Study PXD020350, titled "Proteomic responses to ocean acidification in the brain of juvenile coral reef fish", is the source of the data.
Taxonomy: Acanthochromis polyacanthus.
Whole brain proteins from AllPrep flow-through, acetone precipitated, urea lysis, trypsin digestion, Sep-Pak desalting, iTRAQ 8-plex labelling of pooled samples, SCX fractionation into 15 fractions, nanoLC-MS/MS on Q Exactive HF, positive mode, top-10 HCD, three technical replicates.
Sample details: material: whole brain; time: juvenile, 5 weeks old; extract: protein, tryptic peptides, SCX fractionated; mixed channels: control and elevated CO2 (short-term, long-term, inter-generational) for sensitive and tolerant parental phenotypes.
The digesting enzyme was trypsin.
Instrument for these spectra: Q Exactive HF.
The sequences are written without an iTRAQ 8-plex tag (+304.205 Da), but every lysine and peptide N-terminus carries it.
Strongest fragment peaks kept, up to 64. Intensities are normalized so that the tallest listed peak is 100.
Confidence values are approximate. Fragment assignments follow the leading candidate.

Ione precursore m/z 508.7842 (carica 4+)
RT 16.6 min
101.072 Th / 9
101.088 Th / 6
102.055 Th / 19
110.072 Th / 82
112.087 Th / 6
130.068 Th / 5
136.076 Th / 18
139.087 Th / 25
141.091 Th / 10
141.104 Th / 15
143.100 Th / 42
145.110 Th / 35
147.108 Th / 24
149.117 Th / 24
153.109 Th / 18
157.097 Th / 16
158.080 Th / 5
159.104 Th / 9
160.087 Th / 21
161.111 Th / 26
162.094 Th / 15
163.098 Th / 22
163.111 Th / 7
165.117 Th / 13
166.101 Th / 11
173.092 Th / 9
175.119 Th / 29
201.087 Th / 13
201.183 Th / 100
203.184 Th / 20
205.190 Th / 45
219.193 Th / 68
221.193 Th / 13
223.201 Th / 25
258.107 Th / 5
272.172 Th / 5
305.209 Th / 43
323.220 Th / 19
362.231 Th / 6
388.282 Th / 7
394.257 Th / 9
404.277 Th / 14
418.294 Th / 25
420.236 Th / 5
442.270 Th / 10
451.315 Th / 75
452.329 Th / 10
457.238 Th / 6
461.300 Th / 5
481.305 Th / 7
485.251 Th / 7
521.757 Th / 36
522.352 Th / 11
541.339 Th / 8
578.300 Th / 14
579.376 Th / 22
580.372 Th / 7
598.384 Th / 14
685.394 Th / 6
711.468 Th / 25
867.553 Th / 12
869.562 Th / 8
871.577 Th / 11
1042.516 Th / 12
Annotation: imm E (102.055) | imm H (110.072) | whole tag (305.209) | b1 (404.277) | y1 (451.315) | y2 (522.352) | b2 (541.339) | y3 (579.376)
Ranked matches:
  VHAENGELVAEGAK (0.90)
Modified residues: only the fixed ones
Chemical formula: C74[13C]14H146N24[15N]2O28
Calculated monoisotopic mass: 2031.1210 Da
Precursor mass error: -6.6 ppm
Intensity explained: 22%
Bonds covered: 5 of 13
Protein match: Dihydropyrimidinase like 5b (A0A3Q1EZZ6)
Organism: Acanthochromis polyacanthus
Order not shown by the fragments: A3-E11